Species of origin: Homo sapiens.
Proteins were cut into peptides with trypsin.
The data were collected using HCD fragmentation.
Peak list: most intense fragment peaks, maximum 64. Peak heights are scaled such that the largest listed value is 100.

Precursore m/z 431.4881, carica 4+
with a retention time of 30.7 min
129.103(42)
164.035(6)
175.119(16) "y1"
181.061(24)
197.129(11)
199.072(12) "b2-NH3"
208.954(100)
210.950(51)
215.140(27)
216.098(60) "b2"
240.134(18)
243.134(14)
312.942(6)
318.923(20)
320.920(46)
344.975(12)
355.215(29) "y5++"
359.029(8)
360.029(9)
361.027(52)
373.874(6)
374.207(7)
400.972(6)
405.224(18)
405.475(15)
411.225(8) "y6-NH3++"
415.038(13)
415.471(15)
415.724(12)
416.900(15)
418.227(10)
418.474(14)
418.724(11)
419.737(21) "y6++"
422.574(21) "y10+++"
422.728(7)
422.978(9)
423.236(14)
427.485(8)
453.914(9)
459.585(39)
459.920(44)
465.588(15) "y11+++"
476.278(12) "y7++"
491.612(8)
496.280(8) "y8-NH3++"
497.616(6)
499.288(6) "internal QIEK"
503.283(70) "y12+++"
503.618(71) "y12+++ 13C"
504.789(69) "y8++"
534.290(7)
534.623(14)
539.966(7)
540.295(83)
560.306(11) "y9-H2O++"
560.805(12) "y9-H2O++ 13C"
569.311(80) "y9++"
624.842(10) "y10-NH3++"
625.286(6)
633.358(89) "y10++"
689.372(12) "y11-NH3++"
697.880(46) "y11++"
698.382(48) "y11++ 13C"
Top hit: SQIEKEGLEHQLRR (firm)
Modified residues: none
Calculated mass: 1721.9173 Da
Backbone bonds with an ion: 9 of 13
Protein: Aurora kinase C (AURKC, Q9UQB9)
Location: 77-90
Organism: Homo sapiens
Residues whose order the peaks leave open: S1-Q2, H10-R13